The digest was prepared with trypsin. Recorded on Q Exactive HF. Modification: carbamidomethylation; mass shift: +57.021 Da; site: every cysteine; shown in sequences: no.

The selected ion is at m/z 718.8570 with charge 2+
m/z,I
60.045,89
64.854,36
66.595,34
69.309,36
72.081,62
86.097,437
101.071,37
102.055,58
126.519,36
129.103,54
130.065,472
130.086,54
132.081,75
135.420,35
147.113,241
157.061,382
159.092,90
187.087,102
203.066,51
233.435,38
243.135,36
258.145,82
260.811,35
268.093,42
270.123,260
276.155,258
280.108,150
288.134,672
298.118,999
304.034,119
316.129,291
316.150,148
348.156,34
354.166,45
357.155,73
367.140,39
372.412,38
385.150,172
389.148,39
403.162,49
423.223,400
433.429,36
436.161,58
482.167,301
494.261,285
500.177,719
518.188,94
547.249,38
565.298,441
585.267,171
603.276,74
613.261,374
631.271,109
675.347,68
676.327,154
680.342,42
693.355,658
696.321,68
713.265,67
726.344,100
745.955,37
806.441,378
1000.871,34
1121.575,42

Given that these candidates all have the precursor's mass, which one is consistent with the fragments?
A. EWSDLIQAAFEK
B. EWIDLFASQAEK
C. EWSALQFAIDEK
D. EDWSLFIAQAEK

Select A (EWSDLIQAAFEK).

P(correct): 0.99
Fragment matches:
147.11	y1 +K
276.16	y2 +E
423.22	y3 +F
494.26	y4 +A
565.30	y5 +A
693.36	y6 +Q
806.44	y7 +I
1121.58	y10 +SDL
316.13	b2 +EW
403.16	b3 +S
518.19	b4 +D
631.27	b5 +L
129.10	y1-H2O
130.09	y1-NH3
258.15	y2-H2O
675.35	y6-H2O
676.33	y6-NH3
298.12	b2-H2O
385.15	b3-H2O
500.18	b4-H2O
613.26	b5-H2O
726.34	b6-H2O
102.06	a1
288.13	a2
603.28	a5
203.07	internal-SD
316.15	internal-SDL
348.16	internal-AFE
389.15	internal-WSD
60.05	Imm-S
86.10	Imm-L/I
101.07	Imm-Q
159.09	Imm-W